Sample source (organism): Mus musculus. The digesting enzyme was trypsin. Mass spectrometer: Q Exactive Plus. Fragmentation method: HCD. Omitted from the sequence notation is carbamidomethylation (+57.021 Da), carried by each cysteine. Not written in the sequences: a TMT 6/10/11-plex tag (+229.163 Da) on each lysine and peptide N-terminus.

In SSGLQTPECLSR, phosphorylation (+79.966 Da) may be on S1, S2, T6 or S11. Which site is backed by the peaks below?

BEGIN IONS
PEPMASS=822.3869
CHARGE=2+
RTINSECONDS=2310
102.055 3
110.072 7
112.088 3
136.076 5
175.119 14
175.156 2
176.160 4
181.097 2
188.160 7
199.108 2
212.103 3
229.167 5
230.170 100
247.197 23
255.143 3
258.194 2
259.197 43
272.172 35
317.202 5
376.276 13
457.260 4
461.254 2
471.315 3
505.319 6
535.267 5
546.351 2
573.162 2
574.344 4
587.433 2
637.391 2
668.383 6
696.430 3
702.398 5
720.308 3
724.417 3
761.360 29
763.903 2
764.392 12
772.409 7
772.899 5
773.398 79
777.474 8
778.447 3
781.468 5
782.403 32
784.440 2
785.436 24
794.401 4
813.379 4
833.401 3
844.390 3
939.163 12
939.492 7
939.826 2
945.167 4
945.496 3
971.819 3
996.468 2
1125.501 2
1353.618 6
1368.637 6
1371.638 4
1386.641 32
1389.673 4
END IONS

Ion evidence (b3 at 461.254, b4 at 574.344 and b5 at 702.398) fits T6, not S2. For b1 at 317.202, b4 at 574.344 and b5 at 702.398, T6 gives a match and placement on S1 gives none. Checked against y4 at 535.267 and y6 at 761.360: T6 fits, no fit for S11. With the modification at T6, the peptide reads SSGLQT(ph)PECLSR.

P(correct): 0.99
Assigned peaks:
175.12,y1
535.27,y4
761.36,y6
317.20,b1
461.25,b3
574.34,b4
702.40,b5
844.39,y7-H3PO4
785.44,b6-H3PO4
773.40,prec-H3PO4^2
813.38,prec-H2O^2
102.06,immonium E
112.09,immonium R-NH3
230.17,tag ion